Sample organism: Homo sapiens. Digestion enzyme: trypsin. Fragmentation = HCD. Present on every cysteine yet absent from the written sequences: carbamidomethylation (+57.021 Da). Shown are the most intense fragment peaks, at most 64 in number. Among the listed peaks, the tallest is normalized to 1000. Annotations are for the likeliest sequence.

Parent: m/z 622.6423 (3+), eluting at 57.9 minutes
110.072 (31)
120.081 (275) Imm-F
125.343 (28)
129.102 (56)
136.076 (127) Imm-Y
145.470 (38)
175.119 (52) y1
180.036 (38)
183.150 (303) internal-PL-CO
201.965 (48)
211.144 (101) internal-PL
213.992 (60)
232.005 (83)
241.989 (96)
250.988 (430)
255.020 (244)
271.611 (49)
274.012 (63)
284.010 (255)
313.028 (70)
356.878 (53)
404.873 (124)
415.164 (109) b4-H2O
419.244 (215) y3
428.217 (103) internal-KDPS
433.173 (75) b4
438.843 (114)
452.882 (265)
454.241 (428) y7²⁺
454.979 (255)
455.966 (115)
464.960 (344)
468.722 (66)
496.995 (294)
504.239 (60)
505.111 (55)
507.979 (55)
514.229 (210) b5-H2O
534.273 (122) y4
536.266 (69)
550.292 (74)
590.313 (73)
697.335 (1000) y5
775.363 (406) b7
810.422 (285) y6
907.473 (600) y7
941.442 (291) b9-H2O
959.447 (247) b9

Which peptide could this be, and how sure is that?
[-17.0265]-QSFSVKDPSPLYDMLR (prob. 99%)

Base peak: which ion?
m/z 697.335 is identified as y5, representing the last 5 residues (YDMLR), charge 1+.